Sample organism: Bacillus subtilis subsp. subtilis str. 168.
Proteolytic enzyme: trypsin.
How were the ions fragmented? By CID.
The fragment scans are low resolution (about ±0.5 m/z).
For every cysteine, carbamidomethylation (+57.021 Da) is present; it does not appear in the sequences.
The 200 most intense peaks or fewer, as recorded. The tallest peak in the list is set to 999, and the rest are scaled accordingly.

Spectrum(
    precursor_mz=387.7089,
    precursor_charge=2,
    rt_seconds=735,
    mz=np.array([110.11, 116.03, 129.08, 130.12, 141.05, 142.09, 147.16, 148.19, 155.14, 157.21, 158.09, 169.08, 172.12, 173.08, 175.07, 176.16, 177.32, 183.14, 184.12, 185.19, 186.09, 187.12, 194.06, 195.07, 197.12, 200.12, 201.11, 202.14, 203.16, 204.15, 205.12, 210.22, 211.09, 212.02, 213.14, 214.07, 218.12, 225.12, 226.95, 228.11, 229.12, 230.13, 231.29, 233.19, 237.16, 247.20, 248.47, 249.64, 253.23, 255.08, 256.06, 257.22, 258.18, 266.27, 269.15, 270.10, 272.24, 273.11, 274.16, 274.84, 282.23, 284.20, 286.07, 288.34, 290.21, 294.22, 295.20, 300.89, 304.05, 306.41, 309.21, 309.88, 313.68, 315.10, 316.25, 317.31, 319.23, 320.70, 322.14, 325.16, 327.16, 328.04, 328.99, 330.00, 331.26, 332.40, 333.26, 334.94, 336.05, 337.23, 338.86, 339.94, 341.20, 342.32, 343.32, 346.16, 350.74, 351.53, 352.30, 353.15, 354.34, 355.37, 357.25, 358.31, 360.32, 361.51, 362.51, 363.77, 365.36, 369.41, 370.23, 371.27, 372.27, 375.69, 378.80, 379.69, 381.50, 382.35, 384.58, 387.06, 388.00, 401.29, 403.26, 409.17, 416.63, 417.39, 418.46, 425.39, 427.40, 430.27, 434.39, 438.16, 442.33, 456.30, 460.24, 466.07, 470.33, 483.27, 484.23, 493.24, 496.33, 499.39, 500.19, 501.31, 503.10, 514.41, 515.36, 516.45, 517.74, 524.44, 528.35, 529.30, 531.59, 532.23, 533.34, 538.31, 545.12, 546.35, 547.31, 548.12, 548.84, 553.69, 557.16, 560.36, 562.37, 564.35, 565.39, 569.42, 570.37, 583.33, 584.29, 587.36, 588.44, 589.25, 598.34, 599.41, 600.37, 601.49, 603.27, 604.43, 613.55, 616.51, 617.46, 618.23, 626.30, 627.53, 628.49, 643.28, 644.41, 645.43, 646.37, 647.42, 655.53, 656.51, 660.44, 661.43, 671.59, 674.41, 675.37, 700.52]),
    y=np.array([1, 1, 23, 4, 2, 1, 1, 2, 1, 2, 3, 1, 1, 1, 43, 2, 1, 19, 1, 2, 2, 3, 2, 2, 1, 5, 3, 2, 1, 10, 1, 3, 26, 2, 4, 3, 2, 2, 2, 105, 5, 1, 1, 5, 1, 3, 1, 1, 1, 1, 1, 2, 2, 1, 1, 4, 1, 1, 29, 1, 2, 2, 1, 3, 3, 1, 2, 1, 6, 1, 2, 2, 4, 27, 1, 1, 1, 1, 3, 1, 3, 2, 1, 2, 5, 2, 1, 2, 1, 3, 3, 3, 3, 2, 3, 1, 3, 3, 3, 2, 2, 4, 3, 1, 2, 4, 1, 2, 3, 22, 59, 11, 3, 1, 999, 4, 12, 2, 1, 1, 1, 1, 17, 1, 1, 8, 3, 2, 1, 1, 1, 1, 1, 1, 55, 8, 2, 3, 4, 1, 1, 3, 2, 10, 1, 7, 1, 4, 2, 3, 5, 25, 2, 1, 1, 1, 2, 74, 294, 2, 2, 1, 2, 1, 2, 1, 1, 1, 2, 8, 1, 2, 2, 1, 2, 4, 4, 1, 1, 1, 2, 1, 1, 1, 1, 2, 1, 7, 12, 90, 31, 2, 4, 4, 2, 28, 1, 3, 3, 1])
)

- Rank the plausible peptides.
    LNSGEVR: 0.99

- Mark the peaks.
  175.07 -> y1; 274.16 -> y2; 460.24 -> y4; 547.31 -> y5; 661.43 -> y6; 228.11 -> b2; 315.10 -> b3; 529.30 -> y5-H2O; 211.09 -> b2-NH3; 378.80 -> precursor-H2O++; 548.12 -> y5 M+1

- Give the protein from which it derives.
  Large ribosomal subunit protein uL2 (rplB, P42919), residues 176 to 182.